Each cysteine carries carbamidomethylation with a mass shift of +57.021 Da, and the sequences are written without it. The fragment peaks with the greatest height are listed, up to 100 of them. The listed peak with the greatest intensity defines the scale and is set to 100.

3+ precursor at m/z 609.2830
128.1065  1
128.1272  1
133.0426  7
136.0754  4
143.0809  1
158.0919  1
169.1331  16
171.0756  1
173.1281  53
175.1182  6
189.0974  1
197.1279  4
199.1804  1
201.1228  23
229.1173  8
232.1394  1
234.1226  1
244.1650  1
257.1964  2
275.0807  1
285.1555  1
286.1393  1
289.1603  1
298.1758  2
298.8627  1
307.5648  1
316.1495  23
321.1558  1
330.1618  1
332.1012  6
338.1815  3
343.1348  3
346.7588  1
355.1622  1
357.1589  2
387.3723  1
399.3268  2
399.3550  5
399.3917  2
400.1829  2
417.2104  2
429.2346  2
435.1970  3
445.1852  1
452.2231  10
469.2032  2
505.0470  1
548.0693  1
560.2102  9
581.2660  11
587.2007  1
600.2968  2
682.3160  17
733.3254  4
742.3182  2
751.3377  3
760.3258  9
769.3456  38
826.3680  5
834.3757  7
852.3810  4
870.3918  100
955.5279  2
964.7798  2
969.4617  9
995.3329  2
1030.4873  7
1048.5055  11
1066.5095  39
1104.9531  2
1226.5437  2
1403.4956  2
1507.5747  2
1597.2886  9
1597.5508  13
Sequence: SLDLGNCPVTSTENYR - 99%
Chemical formula: C75H120N22O29S
Theoretical neutral mass: 1824.8312 Da
Precursor error: -2.2 ppm
Cleavages seen: 13 of 15
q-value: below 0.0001
Precursor neutral mass: 1824.827 Da
Residues whose order the peaks leave open: S1-L2, G5-N6
Labelled peaks:
- 133.0426: imm. C(cam)
- 136.0754: imm. Y
- 158.0919: y1-NH3
- 169.1331: int. PV-CO
- 173.1281: a2
- 175.1182: y1
- 197.1279: int. PV
- 201.1228: b2
- 229.1173: int. LD
- 275.0807: int. NC
- 285.1555: int. LGN
- 286.1393: int. DLG
- 298.1758: int. PVT
- 316.1495: b3
- 321.1558: y2-NH3
- 332.1012: int. GNC
- 338.1815: y2
- 357.1589: int. CPV
- 400.1829: int. DLGN
- 429.2346: b4
- 435.1970: y3-NH3
- 445.1852: int. LGNC
- 452.2231: y3
- 581.2660: y4
- 600.2968: b6
- 682.3160: y5
- 742.3182: b7-H2O
- 751.3377: y6-H2O
- 760.3258: b7
- 769.3456: y6
- 852.3810: y7-H2O
- 870.3918: y7
- 969.4617: y8
- 1048.5055: y9-H2O
- 1066.5095: y9
- 1226.5437: y10

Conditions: The sample material stems from Schistosoma mansoni. Conditions of this sample: material: esophageal fragment of adult worm; time: adult, 45 days after mouse infection. Proteins were proteolysed with trypsin. Spectra from Q Exactive HF.